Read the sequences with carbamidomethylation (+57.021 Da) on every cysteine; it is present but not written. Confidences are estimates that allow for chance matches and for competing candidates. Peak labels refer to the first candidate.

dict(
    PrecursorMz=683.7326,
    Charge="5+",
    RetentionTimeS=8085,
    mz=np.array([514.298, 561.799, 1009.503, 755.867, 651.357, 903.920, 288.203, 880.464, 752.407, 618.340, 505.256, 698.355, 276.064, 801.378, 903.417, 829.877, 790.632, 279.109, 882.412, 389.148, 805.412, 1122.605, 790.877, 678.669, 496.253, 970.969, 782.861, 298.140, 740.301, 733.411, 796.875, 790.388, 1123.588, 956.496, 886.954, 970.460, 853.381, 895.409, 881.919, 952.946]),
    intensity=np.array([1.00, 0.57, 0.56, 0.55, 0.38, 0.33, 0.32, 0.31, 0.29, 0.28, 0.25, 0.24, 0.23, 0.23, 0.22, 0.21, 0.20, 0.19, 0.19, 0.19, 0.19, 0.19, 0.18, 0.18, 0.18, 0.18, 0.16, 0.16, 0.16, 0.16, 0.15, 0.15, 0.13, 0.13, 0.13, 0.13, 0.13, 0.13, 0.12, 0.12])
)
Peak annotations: y2 +IR 288.203, y4 +PE 514.298, y5 +H 651.357, y6 +T 752.407, y7 +Q 880.464, y8 +E 1009.503, y8^2+ 505.256, y9^2+ +I 561.799, y10^2+ +L 618.340, y11^2+ +C 698.355, y12^2+ +D 755.867, y13^2+ +V 805.412, b14^2+ 829.877, b15^2+ +F 903.417, b16^2+ +V 952.946, y8-H2O^2+ 496.253, internal DC 276.064, internal DCL 389.148, b15^2+ isotope 903.920
What it could be:
1. [Carbamyl]-NVTLCGHLHHGKTCFVDCLIEQTHPEIR | fairly high
Modifications: carbamylation on the N-terminus
Chemical formula: C145H228N46O44S3
Monoisotopic mass: 3413.6180 Da
Cleavages seen: 12 of 27
From protein: 116 kDa U5 small nuclear ribonucleoprotein component (EFTUD2, Q15029)
Protein's organism: Homo sapiens
Precursor neutral mass: 3413.627 Da

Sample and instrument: Species: Homo sapiens. Experimental condition: strain: LoVo. Protein cleavage by trypsin. MS2 fragmentation method: HCD.